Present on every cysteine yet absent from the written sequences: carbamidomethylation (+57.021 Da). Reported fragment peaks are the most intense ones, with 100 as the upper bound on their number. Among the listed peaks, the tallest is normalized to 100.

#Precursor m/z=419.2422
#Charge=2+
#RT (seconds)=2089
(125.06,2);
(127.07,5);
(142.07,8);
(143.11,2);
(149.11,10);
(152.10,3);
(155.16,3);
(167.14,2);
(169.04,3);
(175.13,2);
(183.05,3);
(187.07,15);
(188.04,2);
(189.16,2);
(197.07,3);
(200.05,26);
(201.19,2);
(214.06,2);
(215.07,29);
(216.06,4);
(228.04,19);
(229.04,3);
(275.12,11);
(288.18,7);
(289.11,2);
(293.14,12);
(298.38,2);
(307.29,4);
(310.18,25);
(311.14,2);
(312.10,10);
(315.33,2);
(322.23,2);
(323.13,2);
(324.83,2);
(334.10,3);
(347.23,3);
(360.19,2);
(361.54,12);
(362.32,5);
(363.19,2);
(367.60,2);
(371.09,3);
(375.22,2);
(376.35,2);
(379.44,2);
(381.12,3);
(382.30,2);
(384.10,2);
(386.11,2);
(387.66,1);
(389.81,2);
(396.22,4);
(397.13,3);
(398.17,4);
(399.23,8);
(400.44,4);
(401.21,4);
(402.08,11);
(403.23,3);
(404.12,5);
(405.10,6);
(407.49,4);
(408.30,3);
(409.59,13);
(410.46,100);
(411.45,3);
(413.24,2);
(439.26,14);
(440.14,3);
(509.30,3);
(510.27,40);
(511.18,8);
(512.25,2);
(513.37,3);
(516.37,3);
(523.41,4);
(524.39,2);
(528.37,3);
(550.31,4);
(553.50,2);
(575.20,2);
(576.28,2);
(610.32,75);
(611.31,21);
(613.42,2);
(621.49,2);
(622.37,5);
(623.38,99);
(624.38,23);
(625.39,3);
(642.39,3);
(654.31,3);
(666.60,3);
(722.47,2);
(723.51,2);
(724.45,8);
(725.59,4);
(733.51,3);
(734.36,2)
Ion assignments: 439.26 (y3); 510.27 (y4); 623.38 (y5); 312.10 (y5++); 724.45 (y6); 215.07 (b2); 399.23 (b4); 528.37 (b5); 293.14 (y2-NH3); 197.07 (b2-H2O); 187.07 (a2); 310.18 (y2 or b3-H2O); 410.46 (precursor-H2O++); 440.14 (y3 M+1); 511.18 (y4 M+1); 624.38 (y5 M+1); 725.59 (y6 M+1)
Peptide candidates:
- LTIAEER(+6.02) | 98%
Modified residues: a heavy SILAC label on R7; Theoretical neutral mass: 836.4699 Da; Explained intensity: 50%; Bonds covered: 5 of 6; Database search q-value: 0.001; Observed mass: 836.470 Da

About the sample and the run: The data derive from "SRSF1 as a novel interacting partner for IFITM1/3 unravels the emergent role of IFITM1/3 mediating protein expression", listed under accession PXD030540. Taxon: Homo sapiens. Streptavidin pull-down of SBP-IFITM1 or empty SBP vector from SILAC-labelled SiHa cells; light and heavy eluates mixed; FASP trypsin digestion; C18 desalting; nano-LC C18 (50 cm) Orbitrap Elite Top20 DDA. Sample conditions: strain: SiHa; material: cell lysate streptavidin pull-down eluate; time: 24 h after transfection; extract: streptavidin affinity purification; silac mix: SBP-IFITM1 pull-down vs SBP-empty vector pull-down. enzyme=trypsin. Instrument: LTQ Orbitrap Elite; fragmentation: CID. Fragment masses are of low resolution, good to about 0.5 m/z.